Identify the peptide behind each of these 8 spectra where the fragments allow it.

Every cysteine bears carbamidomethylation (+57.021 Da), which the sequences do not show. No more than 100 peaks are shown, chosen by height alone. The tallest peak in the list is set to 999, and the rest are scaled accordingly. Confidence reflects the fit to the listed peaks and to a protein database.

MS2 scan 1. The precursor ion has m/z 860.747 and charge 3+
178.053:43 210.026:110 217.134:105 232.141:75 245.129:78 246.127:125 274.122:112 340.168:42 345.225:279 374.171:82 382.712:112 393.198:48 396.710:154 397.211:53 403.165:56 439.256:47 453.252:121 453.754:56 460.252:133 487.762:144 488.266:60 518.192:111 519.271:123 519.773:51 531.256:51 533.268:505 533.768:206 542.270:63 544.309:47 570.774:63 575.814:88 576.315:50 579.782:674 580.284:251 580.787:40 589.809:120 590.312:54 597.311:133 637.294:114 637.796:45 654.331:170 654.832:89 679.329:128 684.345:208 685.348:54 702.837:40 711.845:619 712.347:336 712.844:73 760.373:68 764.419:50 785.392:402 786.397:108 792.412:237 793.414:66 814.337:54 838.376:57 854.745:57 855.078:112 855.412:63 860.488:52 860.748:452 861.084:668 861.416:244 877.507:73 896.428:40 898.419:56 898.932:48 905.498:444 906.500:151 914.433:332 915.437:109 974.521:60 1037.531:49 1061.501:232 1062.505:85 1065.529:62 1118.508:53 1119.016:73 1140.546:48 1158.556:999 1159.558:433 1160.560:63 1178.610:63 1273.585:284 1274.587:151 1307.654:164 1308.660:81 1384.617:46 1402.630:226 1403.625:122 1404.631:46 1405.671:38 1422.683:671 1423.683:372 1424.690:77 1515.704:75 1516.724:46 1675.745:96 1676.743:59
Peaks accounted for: 1158.556 y10, 579.782 y10++, 1422.683 b12, 861.084 prec+++ isotope, 711.845 b12++, 533.268 b9++, 860.748 prec+++, 905.498 b8, 1159.558 y10 isotope, 785.392 y7, 1423.683 b12 isotope, 712.347 b12++ isotope, 914.433 y8, 1273.585 y11, 345.225 y3, 580.284 y10++ isotope, 861.416 prec+++ 2nd isotope, 792.412 b7, 1061.501 y9, 1402.630 y12, 684.345 y6, 533.768 b9++ isotope, 654.331 b11++, 1307.654 b11, 396.710 b7++, 906.500 b8 isotope, 1274.587 y11 isotope, 460.252 y4, 597.311 y5, 679.329 b6, 246.127 int IC-CO, 1403.625 y12 isotope, 453.252 b8++, 589.809 b10++, 637.294 y11++, 855.078 prec-NH3+++, 274.122 int IC, 518.192 int CIED, 915.437 y8 isotope, 786.397 y7 isotope, 217.134 int PF-CO, 1675.745 y14, 654.832 b11++ isotope, 1062.505 y9 isotope, 374.171 int PFE, 1308.660 b11 isotope, 245.129 int PF, 1424.690 b12 2nd isotope, 232.141 y2, 1515.704 y13, 712.844 b12++ 2nd isotope, 877.507 a8, 1119.016 b19++ isotope, 760.373 b13++, 793.414 b7 isotope, 542.270 b5, 1160.560 y10 2nd isotope, 1178.610 b10, 570.774 y10-H2O++, 855.412 prec-NH3+++ isotope, 1065.529 b9, 1676.743 y14 isotope, 854.745 prec-H2O+++, 838.376 y14++, 898.419 b15++, 403.165 int CIE, 453.754 b8++ isotope, 590.312 b10++ isotope, 685.348 y6 isotope, 1118.508 b19++, 397.211 b7++ isotope, 531.256 y9++, 764.419 a7, 1037.531 a9, 1140.546 y10-H2O, 393.198 y7++, 1384.617 y12-H2O, 1404.631 y12 2nd isotope, 637.796 y11++ isotope, 340.168 b6++, 702.837 b12-H2O++, 896.428 y8-H2O, 580.787 y10++ 2nd isotope
Call: VGNDRHLICIEDPFETSHDLGR
Estimated confidence: 99%
Cleavages seen: 16 of 21; Stretches of unproven order: V1-R5, G21-R22

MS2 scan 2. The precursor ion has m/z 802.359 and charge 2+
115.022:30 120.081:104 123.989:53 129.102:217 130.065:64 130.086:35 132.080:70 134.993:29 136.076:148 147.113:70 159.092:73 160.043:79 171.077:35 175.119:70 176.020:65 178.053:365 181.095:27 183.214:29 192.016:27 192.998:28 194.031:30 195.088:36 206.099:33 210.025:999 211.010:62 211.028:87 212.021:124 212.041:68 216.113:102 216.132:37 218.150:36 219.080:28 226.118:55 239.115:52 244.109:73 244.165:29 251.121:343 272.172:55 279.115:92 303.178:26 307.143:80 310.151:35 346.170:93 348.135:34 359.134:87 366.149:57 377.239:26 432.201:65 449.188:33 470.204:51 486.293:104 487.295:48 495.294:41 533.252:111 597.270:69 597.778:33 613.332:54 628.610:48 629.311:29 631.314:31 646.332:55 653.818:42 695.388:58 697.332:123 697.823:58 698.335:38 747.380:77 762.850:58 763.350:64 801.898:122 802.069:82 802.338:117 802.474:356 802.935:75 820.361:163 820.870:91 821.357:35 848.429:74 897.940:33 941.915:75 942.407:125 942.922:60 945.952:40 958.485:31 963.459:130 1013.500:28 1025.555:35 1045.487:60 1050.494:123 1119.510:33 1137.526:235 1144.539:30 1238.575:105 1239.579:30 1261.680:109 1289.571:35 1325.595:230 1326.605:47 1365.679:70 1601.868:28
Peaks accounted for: 251.121 a2, 1137.526 y10, 1325.595 y12, 963.459 y8, 1050.494 y9, 533.252 y4, 1238.575 y11, 120.081 immonium F, 279.115 b2, 747.380 y6, 848.429 y7, 175.119 y1, 432.201 y3, 366.149 b3, 272.172 y2, 646.332 y5, 1326.605 y12 isotope, 348.135 b3-H2O, 1119.510 y10-H2O, 449.188 b4-H2O, 1239.579 y11 isotope, 629.311 y5-NH3
Call: MFSTSSDTTLTCPR
Estimated confidence: 99%
Cleavages seen: 12 of 13; Stretches of unproven order: M1-F2

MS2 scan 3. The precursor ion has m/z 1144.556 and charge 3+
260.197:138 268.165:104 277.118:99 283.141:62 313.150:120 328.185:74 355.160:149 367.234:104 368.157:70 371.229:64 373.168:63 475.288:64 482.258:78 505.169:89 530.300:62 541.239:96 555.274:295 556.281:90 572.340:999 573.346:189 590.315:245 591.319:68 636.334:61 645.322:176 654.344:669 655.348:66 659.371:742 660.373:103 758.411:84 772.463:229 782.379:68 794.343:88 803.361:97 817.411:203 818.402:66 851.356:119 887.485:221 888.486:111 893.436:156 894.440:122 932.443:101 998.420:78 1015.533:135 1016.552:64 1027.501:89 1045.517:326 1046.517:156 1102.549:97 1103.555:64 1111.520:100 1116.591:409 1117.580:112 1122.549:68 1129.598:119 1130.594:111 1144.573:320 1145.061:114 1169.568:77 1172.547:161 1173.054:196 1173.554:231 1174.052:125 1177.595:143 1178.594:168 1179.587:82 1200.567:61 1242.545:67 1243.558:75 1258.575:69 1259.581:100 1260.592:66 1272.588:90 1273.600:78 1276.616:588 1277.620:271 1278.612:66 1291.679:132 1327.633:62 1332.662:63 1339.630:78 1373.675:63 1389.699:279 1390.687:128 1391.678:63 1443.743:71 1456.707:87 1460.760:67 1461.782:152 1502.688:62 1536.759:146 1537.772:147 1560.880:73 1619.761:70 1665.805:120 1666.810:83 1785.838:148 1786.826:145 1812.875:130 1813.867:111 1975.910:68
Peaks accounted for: 572.340 y5, 659.371 y6, 654.344 b7, 1276.616 y11, 1116.591 y10, 1045.517 b10, 555.274 b6, 1389.699 y12, 1277.620 y11 isotope, 772.463 y7, 887.485 y8, 817.411 b8, 573.346 y5 isotope, 645.322 int PGLVYD, 1046.517 b10 isotope, 355.160 int PQE, 1537.772 y13 isotope, 1536.759 y13, 260.197 y2, 1015.533 y9, 1812.875 y15, 313.150 int PSQ, 1665.805 y14, 888.486 y8 isotope, 1813.867 y15 isotope, 367.234 int PGLV, 268.165 int PGL, 660.373 y6 isotope, 932.443 b9, 1259.581 y11-NH3, 277.118 int FE, 1102.549 b11, 556.281 b6 isotope, 505.169 int CTQD, 1027.501 b10-H2O, 1456.707 b14, 1666.810 y14 isotope, 1619.761 b15, 1975.910 y16, 1260.592 y11-NH3 isotope, 655.348 b7 isotope, 1103.555 b11 isotope, 371.229 y3-NH3, 475.288 y4, 283.141 int GPQ, 1327.633 b13, 530.300 int PGLVY, 636.334 b7-H2O
Call: ATDPGLVYDIGPQEYFEFLCTQDLSPSQLK
Estimated confidence: 85%
Alternatives: ATDPGLVYDIGPQQYFEFLCTQDLSPSQLK with an M+1 precursor, probability 15%
Another sequence also explains some of the peaks.
Cleavages seen: 21 of 29; Stretches of unproven order: A1-L6, P12-Q13, S27-Q28, L29-K30

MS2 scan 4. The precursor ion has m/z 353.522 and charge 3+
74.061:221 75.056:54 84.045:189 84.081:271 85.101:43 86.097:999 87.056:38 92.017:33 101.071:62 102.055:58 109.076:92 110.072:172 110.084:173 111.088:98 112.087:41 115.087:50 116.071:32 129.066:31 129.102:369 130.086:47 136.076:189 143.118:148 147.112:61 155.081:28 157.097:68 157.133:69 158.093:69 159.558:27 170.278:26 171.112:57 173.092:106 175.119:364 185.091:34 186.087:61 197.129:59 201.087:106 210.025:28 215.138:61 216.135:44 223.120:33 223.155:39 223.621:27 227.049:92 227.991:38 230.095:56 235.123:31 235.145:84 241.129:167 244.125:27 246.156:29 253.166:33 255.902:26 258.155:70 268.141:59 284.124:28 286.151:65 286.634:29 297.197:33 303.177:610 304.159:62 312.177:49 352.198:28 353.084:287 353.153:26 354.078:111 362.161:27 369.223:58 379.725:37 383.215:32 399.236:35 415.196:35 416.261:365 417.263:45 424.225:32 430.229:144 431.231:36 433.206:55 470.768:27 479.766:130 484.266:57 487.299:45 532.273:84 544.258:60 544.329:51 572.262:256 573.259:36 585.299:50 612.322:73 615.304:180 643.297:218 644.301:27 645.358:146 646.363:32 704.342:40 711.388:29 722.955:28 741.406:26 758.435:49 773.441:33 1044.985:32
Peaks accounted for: 86.097 immonium L/I, 303.177 y3, 416.261 y4, 175.119 y1, 572.262 b5, 74.061 a1, 643.297 b6, 615.304 a6, 241.129 b2-NH3, 143.118 int IG-CO, 258.155 b2, 158.093 y1-NH3, 286.151 y3-NH3, 101.071 int GA-CO, 171.112 int IG, 417.263 y4 isotope, 487.299 y5, 112.087 immonium R-NH3, 399.236 y4-NH3, 129.066 int GA, 246.156 y2, 286.634 b5++, 644.301 b6 isotope
Call: TRPCGAIGAR
Estimated confidence: 99%
Cleavages seen: 6 of 9; Stretches of unproven order: T1-R2, P3-G5

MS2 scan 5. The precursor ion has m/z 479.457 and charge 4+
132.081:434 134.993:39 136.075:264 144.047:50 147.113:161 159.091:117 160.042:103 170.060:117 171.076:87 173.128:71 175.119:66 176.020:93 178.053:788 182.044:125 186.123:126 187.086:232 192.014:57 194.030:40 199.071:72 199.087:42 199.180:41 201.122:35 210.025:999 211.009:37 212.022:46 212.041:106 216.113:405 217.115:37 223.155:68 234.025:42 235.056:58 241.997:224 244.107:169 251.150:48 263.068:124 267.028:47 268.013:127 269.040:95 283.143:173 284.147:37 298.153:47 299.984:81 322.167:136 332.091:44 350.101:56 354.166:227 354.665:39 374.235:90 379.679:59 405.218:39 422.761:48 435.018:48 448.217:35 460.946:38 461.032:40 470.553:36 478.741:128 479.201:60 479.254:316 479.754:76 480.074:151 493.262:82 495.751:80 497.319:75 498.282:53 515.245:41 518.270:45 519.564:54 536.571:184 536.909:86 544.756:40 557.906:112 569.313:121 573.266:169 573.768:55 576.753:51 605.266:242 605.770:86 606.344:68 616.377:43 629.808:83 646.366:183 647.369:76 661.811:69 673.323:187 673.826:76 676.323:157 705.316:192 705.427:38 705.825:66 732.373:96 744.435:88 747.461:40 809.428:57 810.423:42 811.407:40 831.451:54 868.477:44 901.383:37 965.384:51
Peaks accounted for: 216.113 a2, 605.266 y11++, 354.166 y6++, 244.107 b2, 573.266 y11-CH4SO++, 322.167 y6-CH4SO++, 159.091 immonium W, 557.906 y15+++, 605.770 y11++ isotope, 629.808 y12-CH4SO++, 661.811 y12++, 175.119 y1, 573.768 y11-CH4SO++ isotope, 519.564 y14+++, 576.753 y10++, 544.756 y10-CH4SO++, 354.665 y6++ isotope, 217.115 a2 isotope, 470.553 y13+++
Call: GWDM[Oxidation]SLGSKDDDRGM[Oxidation]GR
Estimated confidence: 99%
Cleavages seen: 8 of 16; Stretches of unproven order: G1-W2, S8-D11, D12-G16

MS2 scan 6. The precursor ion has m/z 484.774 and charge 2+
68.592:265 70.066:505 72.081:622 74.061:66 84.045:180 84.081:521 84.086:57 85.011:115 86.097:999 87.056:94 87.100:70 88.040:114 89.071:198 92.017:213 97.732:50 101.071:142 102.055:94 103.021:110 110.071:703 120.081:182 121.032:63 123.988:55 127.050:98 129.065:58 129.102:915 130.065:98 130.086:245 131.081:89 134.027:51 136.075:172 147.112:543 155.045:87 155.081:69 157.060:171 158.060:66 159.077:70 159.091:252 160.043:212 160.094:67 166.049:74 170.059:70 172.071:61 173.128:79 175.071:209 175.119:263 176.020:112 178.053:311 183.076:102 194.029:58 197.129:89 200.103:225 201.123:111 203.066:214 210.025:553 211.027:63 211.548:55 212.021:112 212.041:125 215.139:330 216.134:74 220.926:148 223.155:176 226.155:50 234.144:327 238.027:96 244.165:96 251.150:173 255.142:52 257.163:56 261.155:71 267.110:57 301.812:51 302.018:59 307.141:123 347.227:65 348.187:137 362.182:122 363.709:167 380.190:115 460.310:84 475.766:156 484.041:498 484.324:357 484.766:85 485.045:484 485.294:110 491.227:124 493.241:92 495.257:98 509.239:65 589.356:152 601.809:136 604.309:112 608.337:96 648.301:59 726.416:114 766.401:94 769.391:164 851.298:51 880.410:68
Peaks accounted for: 86.097 immonium L/I, 129.102 y1-H2O, 110.071 immonium H, 147.112 y1, 84.081 immonium K-NH3, 215.139 a2, 234.144 y2, 130.086 y1-NH3, 84.045 immonium E-H2O, 363.709 y6++, 475.766 prec-H2O++, 589.356 y5, 491.227 b4-H2O, 362.182 b3-H2O, 380.190 b3, 726.416 y6, 604.309 b5-H2O, 102.055 a1, 460.310 y4, 216.134 y2-H2O, 87.100 immonium L/I isotope, 347.227 y3, 509.239 b4
Call: ELHELLSK
Estimated confidence: 99%
Cleavages seen: 6 of 7; Stretches of unproven order: E1-L2

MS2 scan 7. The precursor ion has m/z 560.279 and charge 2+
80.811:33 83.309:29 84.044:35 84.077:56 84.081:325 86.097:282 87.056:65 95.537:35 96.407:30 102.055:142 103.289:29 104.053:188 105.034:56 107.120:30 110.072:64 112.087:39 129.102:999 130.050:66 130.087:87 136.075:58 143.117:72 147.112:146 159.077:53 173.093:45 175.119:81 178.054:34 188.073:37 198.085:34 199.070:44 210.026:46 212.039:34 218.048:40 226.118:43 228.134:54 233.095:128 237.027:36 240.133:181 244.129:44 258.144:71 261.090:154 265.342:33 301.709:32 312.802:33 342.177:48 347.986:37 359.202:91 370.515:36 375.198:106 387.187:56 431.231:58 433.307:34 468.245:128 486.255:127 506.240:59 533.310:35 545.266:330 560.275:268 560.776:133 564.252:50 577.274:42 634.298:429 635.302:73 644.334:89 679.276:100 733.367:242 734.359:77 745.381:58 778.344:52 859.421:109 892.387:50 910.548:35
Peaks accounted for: 129.102 y1-H2O, 634.298 y7, 84.081 immonium K-NH3, 560.275 prec++, 733.367 y8, 104.053 immonium M, 147.112 y1, 102.055 a1, 560.776 prec++ isotope, 468.245 b4-H2O, 486.255 b4, 375.198 y4, 130.087 y1-NH3, 635.302 y7 isotope, 130.050 b1, 87.056 immonium N, 506.240 y5, 431.231 y9++, 387.187 b3, 228.134 int VGA, 244.129 y2-NH3, 577.274 y6, 84.044 immonium E-H2O
Call: [Acetyl]-SEKVGAMGGNK
Estimated confidence: 99%
Cleavages seen: 8 of 10; Stretches of unproven order: G8-N10

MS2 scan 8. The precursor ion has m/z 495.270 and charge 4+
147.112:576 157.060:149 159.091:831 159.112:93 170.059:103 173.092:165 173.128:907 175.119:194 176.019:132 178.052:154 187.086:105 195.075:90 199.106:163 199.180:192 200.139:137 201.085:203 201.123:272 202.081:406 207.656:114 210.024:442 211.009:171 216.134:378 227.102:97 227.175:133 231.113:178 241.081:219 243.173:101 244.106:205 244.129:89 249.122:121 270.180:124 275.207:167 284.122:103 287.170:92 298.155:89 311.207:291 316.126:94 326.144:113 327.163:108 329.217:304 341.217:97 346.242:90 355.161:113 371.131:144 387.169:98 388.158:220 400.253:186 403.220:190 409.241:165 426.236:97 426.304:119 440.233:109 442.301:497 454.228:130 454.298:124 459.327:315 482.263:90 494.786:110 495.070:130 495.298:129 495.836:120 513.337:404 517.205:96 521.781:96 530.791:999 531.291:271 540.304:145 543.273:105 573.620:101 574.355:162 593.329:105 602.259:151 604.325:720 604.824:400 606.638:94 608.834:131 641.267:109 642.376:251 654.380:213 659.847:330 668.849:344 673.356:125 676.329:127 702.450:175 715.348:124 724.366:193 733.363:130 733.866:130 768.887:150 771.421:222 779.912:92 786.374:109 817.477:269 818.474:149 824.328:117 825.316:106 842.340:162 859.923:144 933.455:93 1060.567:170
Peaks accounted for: 147.112 y1, 668.849 y11++, 659.847 y11-H2O++, 642.376 b6, 403.220 b7++, 400.253 b4, 200.139 b2, 187.086 y3-H2O++, 543.273 y9-NH3++, 287.170 b3, 482.263 b9++
Call: AKSIEIYASRNQIIDEK
Estimated confidence: 45%
Alternatives: AKSIIEYASRNQIIDEK, probability 5%
These differ by one swap of neighbours.

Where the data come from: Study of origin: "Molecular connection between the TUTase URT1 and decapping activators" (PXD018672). The material is from Arabidopsis thaliana. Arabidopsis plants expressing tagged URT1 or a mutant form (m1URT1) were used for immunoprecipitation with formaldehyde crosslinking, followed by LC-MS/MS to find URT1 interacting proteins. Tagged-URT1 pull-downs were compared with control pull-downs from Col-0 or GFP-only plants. The proteins were cleaved with trypsin.